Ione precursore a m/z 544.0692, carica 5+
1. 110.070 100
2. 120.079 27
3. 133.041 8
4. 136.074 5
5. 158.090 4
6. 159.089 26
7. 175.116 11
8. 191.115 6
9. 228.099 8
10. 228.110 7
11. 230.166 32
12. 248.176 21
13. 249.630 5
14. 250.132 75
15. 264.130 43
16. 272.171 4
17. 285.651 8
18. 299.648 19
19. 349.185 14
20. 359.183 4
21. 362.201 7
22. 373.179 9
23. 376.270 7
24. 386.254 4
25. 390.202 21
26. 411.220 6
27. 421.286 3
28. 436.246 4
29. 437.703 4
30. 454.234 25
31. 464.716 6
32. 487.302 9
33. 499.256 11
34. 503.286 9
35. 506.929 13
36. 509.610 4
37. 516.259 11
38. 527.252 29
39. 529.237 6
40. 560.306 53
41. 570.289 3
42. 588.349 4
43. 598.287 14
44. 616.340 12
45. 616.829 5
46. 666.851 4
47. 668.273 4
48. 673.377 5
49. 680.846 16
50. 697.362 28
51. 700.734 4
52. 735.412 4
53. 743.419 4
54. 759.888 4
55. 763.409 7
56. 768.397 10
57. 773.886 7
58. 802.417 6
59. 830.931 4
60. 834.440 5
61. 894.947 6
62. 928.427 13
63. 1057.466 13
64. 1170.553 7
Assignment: [TMT6plex]-C[Carbamidomethyl]HAFEK[TMT6plex]EWIEC[Carbamidomethyl]AHGIGGTR
Confidence: 0.99
Lower-ranked matches: none
Monoisotopic mass: 2715.3416 Da | Precursor error: -11.7 ppm | Backbone bonds with an ion: 14 of 18 | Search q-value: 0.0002 | Protein match: NADH dehydrogenase [ubiquinone] iron-sulfur protein 5 (Ndufs5, Q99LY9) | Location: 33-51 | Protein's organism: Mus musculus | Measured neutral mass: 2715.310 Da | Order not fixed by the main ion series: C1-H2, I15-T18
Fragment ions: 175.116 y1 +R, 503.286 y5, 560.306 y6 +G, 697.362 y7 +H, 349.185 y7 2+, 768.397 y8 +A, 928.427 y9 +C[Carbamidomethyl], 464.716 y9 2+, 1057.466 y10 +E, 529.237 y10 2+, 1170.553 y11 +I, 527.252 b2 +[TMT6plex]-C[Carbamidomethyl]H, 264.130 b2 2+, 598.287 b3 +A, 299.648 b3 2+, 373.179 b4 2+ +F, 437.703 b5 2+ +E, 411.220 b6 3+ +K[TMT6plex], 680.846 b7 2+ +E, 454.234 b7 3+, 773.886 b8 2+ +W, 516.259 b8 3+, 894.947 b10 2+ +IE, 158.090 y1-NH3, 362.201 a1, 499.256 a2, 570.289 a3, 487.302 int. EK[TMT6plex], 616.340 int. EK[TMT6plex]E, 673.377 int. K[TMT6plex]EW, 763.409 int. FEK[TMT6plex]E, 802.417 int. EK[TMT6plex]EW, 110.070 immonium H, 120.079 immonium F, 133.041 immonium C(cam), 159.089 immonium W, 230.166 cleaved tag

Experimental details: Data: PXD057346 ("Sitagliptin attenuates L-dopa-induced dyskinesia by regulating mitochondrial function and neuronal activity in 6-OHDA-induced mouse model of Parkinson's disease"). The sample under study is from Mus musculus. Conditions of this sample: run type: fraction series; material: striatum; mixed conditions: vehicle + L-dopa and sitagliptin + L-dopa; fraction: fraction 03. Peptides were generated by digestion with trypsin. Fragmentation was carried out by HCD, with Orbitrap Exploris 240 as the instrument.